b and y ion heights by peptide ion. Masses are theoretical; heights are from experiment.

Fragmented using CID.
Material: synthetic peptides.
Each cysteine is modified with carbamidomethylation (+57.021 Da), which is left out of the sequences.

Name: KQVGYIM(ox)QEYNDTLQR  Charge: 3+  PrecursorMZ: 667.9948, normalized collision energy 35
```text
• 207.129 / 1 b4^2
• 208.634 / 1 y3^2
• 257.161 / 3 b2
• 259.158 / 1 y4^2
• 303.178 / 16 y2
• 316.672 / 1 y5^2
• 345.203 / 1 b6^2
• 356.229 / 24 b3
• 373.693 / 3 y6^2
• 413.251 / 7 b4
• 416.262 / 21 y3
• 418.720 / 18 b7^2
• 455.225 / 25 y7^2
• 482.750 / 14 b8^2
• 517.309 / 28 y4
• 519.746 / 7 y8^2
• 547.271 / 59 b9^2
• 576.314 / 61 b5
• 583.775 / 27 y9^2
• 628.803 / 93 b10^2
• 632.336 / 58 y5
• 657.293 / 53 y10^2
• 685.824 / 30 b11^2
• 689.398 / 49 b6
• 713.835 / 56 y11^2
• 743.338 / 38 b12^2
• 746.379 / 100 y6
• 793.861 / 25 b13^2
• 795.367 / 13 y12^2
• 823.878 / 45 y13^2
• 836.433 / 38 b7
• 850.403 / 26 b14^2
• 873.412 / 27 y14^2
• 909.442 / 94 y7
• 914.433 / 46 b15^2
• 937.441 / 7 y15^2
• 964.492 / 9 b8
• 1038.485 / 20 y8
• 1093.535 / 21 b9
• 1166.544 / 17 y9
• 1256.598 / 4 b10
• 1313.579 / 1 y10
• 1370.641 / 1 b11
• 1699.800 / 1 b14
```

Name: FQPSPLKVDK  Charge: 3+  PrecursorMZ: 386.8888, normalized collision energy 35
```text
• 147.113 / 1 y1
• 181.108 / 1 y3^2
• 245.155 / 1 y4^2
• 262.140 / 1 y2
• 276.134 / 21 b2
• 301.697 / 1 y5^2
• 350.224 / 1 y6^2
• 361.208 / 1 y3
• 373.187 / 1 b3
• 393.740 / 1 y7^2
• 399.729 / 1 b7^2
• 442.266 / 100 y8^2
• 449.263 / 1 b8^2
• 460.219 / 1 b4
• 489.303 / 1 y4
• 506.295 / 1 y9^2
• 506.777 / 2 b9^2
• 557.272 / 1 b5
• 602.387 / 1 y5
• 670.356 / 1 b6
• 699.440 / 2 y6
• 786.472 / 1 y7
• 798.451 / 1 b7
```

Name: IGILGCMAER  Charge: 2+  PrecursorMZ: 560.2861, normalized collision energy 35
```text
• 171.113 / 2 b2
• 175.119 / 3 y1
• 284.197 / 31 b3
• 304.162 / 5 y2
• 333.639 / 1 y5^2
• 362.149 / 1 y6^2
• 375.199 / 13 y3
• 397.281 / 11 b4
• 418.691 / 5 y7^2
• 454.302 / 5 b5
• 475.233 / 19 y8^2
• 503.744 / 12 y9^2
• 506.239 / 7 y4
• 614.333 / 2 b6
• 666.270 / 17 y5
• 723.291 / 100 y6
• 745.374 / 7 b7
• 816.411 / 4 b8
• 836.375 / 55 y7
• 945.453 / 6 b9
• 949.459 / 3 y8
• 1006.481 / 21 y9
```

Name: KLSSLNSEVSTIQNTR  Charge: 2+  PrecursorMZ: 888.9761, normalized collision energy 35
```text
• 276.167 / 2 y2
• 329.218 / 3 b3
• 390.210 / 9 y3
• 416.250 / 2 b4
• 430.230 / 2 b8^2
• 518.268 / 35 y4
• 523.280 / 4 b10^2
• 524.275 / 1 y9^2
• 529.334 / 12 b5
• 573.804 / 1 b11^2
• 630.346 / 4 b12^2
• 631.352 / 24 y5
• 643.377 / 11 b6
• 681.355 / 5 y12^2
• 694.375 / 3 b13^2
• 730.409 / 8 b7
• 732.400 / 28 y6
• 751.396 / 2 b14^2
• 768.387 / 5 y14^2
• 801.920 / 7 b15^2
• 819.432 / 100 y7
• 824.929 / 19 y15^2
• 859.452 / 33 b8
• 918.500 / 62 y8
• 958.520 / 32 b9
• 1045.552 / 8 b10
• 1047.543 / 33 y9
• 1134.575 / 47 y10
• 1146.600 / 7 b11
• 1248.618 / 63 y11
• 1259.684 / 17 b12
• 1361.702 / 17 y12
• 1387.743 / 6 b13
• 1448.734 / 15 y13
• 1501.786 / 3 b14
• 1535.766 / 25 y14
• 1602.833 / 5 b15
• 1648.850 / 9 y15
```

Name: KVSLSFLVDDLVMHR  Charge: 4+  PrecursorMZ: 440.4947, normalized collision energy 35
```text
• 148.411 / 1 y3^3
• 158.105 / 1 b3^2
• 175.119 / 2 y1
• 181.434 / 1 y4^3
• 219.128 / 1 y5^3
• 222.113 / 1 y3^2
• 228.171 / 1 b2
• 257.471 / 1 y6^3
• 258.163 / 3 b5^2
• 271.647 / 1 y4^2
• 295.813 / 1 y7^3
• 312.178 / 2 y2
• 315.203 / 1 b3
• 328.189 / 3 y5^2
• 328.836 / 22 y8^3
• 331.697 / 2 b6^2
• 366.531 / 45 y9^3
• 385.703 / 4 y6^2
• 388.239 / 22 b7^2
• 415.553 / 37 y10^3
• 428.287 / 8 b4
• 443.216 / 1 y7^2
• 443.218 / 1 y3
• 444.564 / 1 y11^3
• 482.259 / 1 y12^3
• 492.750 / 100 y8^2
• 495.287 / 1 b9^2
• 511.269 / 2 y13^3
• 515.319 / 14 b5
• 528.953 / 1 b14^3
• 542.287 / 5 y4
• 544.292 / 2 y14^3
• 549.292 / 75 y9^2
• 552.800 / 1 b10^2
• 609.342 / 1 b11^2
• 622.826 / 12 y10^2
• 655.371 / 1 y5
• 658.877 / 1 b12^2
• 662.387 / 34 b6
• 666.342 / 1 y11^2
• 766.401 / 1 y13^2
• 770.398 / 1 y6
• 775.471 / 9 b7
• 792.926 / 1 b14^2
• 874.540 / 1 b8
• 885.425 / 1 y7
• 989.567 / 1 b9
```

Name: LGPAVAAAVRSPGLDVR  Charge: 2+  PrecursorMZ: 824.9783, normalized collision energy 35
```text
• 268.166 / 1 b3
• 274.187 / 30 y2
• 339.203 / 1 b4
• 389.214 / 1 y3
• 438.271 / 1 b5
• 450.257 / 1 y8^2
• 497.296 / 1 b11^2
• 502.298 / 1 y4
• 509.308 / 1 b6
• 535.309 / 1 y10^2
• 559.320 / 1 y5
• 570.828 / 1 y11^2
• 574.333 / 1 b13^2
• 580.345 / 1 b7
• 606.346 / 1 y12^2
• 651.382 / 2 b8
• 655.881 / 1 y13^2
• 656.373 / 5 y6
• 688.388 / 1 b15^2
• 691.399 / 1 y14^2
• 739.926 / 2 y15^2
• 743.405 / 5 y7
• 750.451 / 2 b9
• 768.436 / 1 y16^2
• 899.506 / 1 y8
• 906.552 / 4 b10
• 993.584 / 4 b11
• 998.574 / 1 y9
• 1069.611 / 1 y10
• 1090.637 / 1 b12
• 1140.648 / 1 y11
• 1147.658 / 1 b13
• 1211.686 / 1 y12
• 1260.742 / 2 b14
• 1310.754 / 1 y13
• 1375.769 / 100 b15
• 1381.791 / 1 y14
• 1474.838 / 3 b16
```

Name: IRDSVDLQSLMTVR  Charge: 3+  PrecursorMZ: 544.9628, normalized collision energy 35
```text
• 175.119 / 5 y1
• 188.121 / 1 y3^2
• 193.113 / 1 b3^2
• 253.641 / 2 y4^2
• 270.192 / 2 b2
• 274.187 / 11 y2
• 286.164 / 2 b5^2
• 310.183 / 3 y5^2
• 343.677 / 3 b6^2
• 353.699 / 6 y6^2
• 375.235 / 32 y3
• 385.219 / 5 b3
• 400.219 / 22 b7^2
• 417.729 / 12 y7^2
• 464.248 / 60 b8^2
• 472.251 / 3 b4
• 474.271 / 10 y8^2
• 506.276 / 100 y4
• 507.764 / 53 b9^2
• 531.784 / 6 y9^2
• 564.306 / 22 b10^2
• 571.320 / 8 b5
• 619.360 / 34 y5
• 624.834 / 2 y11^2
• 629.827 / 17 b11^2
• 680.350 / 17 b12^2
• 682.348 / 3 y12^2
• 686.347 / 31 b6
• 706.392 / 53 y6
• 729.885 / 9 b13^2
• 760.398 / 6 y13^2
• 799.431 / 16 b7
• 834.450 / 8 y7
• 927.489 / 7 b8
• 947.534 / 1 y8
• 1014.521 / 3 b9
• 1062.561 / 1 y9
• 1127.605 / 1 b10
• 1359.694 / 1 b12
```

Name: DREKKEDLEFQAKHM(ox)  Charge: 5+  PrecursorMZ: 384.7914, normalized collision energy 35
```text
• 136.571 / 3 b2^2
• 144.407 / 1 y3^3
• 210.772 / 5 y5^3
• 219.794 / 4 b5^3
• 259.795 / 20 y6^3
• 262.808 / 3 b6^3
• 272.135 / 32 b2
• 301.151 / 8 b7^3
• 315.655 / 5 y5^2
• 378.846 / 1 y9^3
• 381.860 / 1 b9^3
• 393.709 / 50 b6^2
• 401.178 / 35 b3
• 421.861 / 90 y10^3
• 431.207 / 100 y3
• 473.569 / 19 b11^3
• 497.248 / 15 b12^3
• 502.244 / 93 y4
• 529.273 / 21 b4
• 550.271 / 7 y13^3
• 567.766 / 6 y9^2
• 572.286 / 85 b9^2
• 585.632 / 2 b14^3
• 602.305 / 1 y14^3
• 630.303 / 16 y5
• 632.287 / 4 y10^2
• 645.820 / 33 b10^2
• 657.368 / 3 b5
• 696.335 / 1 y11^2
• 709.849 / 10 b11^2
• 745.368 / 11 b12^2
• 760.382 / 1 y12^2
• 777.371 / 8 y6
• 786.410 / 2 b6
• 809.415 / 1 b13^2
• 901.437 / 1 b7
• 906.414 / 1 y7
• 1019.498 / 1 y8
```